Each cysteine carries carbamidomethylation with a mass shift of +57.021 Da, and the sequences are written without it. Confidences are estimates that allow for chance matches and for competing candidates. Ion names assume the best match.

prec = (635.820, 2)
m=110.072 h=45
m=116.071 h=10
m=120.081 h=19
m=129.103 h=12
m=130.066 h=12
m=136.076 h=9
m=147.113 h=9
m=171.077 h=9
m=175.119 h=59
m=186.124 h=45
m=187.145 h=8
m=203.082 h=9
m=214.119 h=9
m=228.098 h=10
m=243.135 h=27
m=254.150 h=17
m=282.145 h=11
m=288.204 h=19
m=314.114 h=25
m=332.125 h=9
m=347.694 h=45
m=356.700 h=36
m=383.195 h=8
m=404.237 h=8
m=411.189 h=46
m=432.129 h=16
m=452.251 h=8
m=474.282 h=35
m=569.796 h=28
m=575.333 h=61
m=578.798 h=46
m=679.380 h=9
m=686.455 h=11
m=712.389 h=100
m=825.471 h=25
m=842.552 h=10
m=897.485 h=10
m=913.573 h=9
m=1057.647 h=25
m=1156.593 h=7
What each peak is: 175.12 y1 +R, 288.20 y2 +I, 474.28 y3 +W, 575.33 y4 +T, 712.39 y5 +H, 356.70 y5 2+, 825.47 y6 +I, 347.69 y5-H2O 2+, 404.24 y6-H2O 2+, 110.07 imm. H
Peptide call: (+43.01)-N(+0.98)WTIHTWIR 0.99
Modifications: carbamylation on the N-terminus and deamidation on N1 | Elemental formula: C59H83N17O15 | Calculated monoisotopic mass: 1269.6255 Da | Source protein: Small ribosomal subunit protein mS27 (MRPS27, Q92552) | Organism: Homo sapiens

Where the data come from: Taxon: Homo sapiens. The proteins were cleaved with trypsin. Fragment ions were generated by HCD.